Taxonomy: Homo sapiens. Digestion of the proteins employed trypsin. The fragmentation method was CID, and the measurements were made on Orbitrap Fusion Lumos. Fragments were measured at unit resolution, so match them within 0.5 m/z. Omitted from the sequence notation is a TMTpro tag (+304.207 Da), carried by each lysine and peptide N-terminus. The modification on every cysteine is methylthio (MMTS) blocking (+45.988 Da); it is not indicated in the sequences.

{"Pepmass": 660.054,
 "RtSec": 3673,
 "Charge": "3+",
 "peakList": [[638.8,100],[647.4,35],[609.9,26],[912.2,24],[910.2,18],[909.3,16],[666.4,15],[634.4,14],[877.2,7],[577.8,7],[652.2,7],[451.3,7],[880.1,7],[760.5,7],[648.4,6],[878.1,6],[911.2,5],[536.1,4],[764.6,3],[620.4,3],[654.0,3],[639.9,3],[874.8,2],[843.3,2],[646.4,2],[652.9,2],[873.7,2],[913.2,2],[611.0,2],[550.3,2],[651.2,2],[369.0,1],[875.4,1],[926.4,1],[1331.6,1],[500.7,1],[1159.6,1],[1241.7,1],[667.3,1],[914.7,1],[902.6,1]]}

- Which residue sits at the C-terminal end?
  Lysine, i.e. K.

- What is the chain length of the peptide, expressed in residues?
  Peptide length = 10 residues.

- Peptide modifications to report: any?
  Yes. The peptide carries the following: oxidation on M6.

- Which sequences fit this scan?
  KGGCAM[Oxidation]LPVK (99%)

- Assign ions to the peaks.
  y(1) at 451.3 | b(5)++ at 536.1 | y(2) at 550.3 | b(6)++ at 609.9 | y(3) at 647.4 | y(3) 13C at 648.4 | p-H2O+++ at 654.0 | b(7)++ at 666.4 | y(4) at 760.5 | b(9)++ at 764.6 | y(9) at 1241.7 | b(7) at 1331.6

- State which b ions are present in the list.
  b5, b6, b7 and b9.

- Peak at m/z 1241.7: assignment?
  The ion observed at m/z 1241.7 is y(9). It represents the last 9 residues (GGCAMLPVK), charge 1+.

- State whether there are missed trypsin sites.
  1 (after K1).

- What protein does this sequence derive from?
  ALK tyrosine kinase receptor (ALK, Q9UM73), residues 1285 to 1294.